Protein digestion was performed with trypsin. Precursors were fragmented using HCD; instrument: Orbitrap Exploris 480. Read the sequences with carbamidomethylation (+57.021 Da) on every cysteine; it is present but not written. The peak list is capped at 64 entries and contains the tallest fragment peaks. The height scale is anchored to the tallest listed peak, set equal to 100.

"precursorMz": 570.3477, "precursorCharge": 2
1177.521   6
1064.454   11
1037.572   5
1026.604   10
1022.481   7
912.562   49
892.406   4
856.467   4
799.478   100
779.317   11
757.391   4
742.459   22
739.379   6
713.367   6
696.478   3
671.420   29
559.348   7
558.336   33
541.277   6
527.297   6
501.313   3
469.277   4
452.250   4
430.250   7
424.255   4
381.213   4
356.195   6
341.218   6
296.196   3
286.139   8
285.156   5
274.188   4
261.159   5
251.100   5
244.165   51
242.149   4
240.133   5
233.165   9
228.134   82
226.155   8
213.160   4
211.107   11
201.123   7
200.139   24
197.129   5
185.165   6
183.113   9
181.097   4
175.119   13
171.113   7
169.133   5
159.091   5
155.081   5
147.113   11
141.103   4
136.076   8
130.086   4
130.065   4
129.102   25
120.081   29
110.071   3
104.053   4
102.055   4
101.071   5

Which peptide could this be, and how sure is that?
INIGALGNIVR
Match confidence: 0.99
Runners-up: none close

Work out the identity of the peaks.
[(799.478, "y8"), (228.134, "b2"), (912.562, "y9"), (558.336, "y5"), (671.420, "y6"), (200.139, "a2"), (742.459, "y7"), (175.119, "y1"), (211.107, "b2-NH3"), (1026.604, "y10"), (171.113, "int. IG"), (356.195, "int. NIGA"), (341.218, "b3"), (185.165, "int. IV-CO"), (285.156, "int. NIG"), (242.149, "int. IGA"), (452.250, "b5-NH3"), (469.277, "b5"), (213.160, "int. IV"), (274.188, "y2"), (381.213, "b4-NH3"), (501.313, "y4")]

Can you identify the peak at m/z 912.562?
The annotation at m/z 912.562 is y9, which stands for the last 9 residues (IGALGNIVR), charge 1+.